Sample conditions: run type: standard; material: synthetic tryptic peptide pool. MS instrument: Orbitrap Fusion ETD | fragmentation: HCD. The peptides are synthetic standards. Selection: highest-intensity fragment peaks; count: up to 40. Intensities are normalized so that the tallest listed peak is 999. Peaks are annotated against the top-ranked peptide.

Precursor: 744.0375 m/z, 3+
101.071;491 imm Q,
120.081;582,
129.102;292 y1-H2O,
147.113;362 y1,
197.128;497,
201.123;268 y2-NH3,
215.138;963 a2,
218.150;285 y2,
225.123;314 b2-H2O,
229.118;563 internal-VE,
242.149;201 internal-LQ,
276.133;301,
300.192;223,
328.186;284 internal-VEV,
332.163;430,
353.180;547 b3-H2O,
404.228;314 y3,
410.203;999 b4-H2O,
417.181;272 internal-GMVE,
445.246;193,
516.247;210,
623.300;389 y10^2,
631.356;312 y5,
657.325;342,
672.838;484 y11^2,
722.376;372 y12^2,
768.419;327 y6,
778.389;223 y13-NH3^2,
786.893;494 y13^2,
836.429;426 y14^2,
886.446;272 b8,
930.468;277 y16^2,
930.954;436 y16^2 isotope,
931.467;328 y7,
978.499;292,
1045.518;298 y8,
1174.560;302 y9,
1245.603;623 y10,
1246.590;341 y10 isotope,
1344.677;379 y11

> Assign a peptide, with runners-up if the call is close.
ELQGMVEVVAENYHNIWAK
Conf.: almost certain, 99%
Competing matches: -

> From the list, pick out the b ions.
b8.

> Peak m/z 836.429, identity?
You are looking at y14^2 at m/z 836.429, which corresponds to the last 14 residues (VEVVAENYHNIWAK), charge 2+.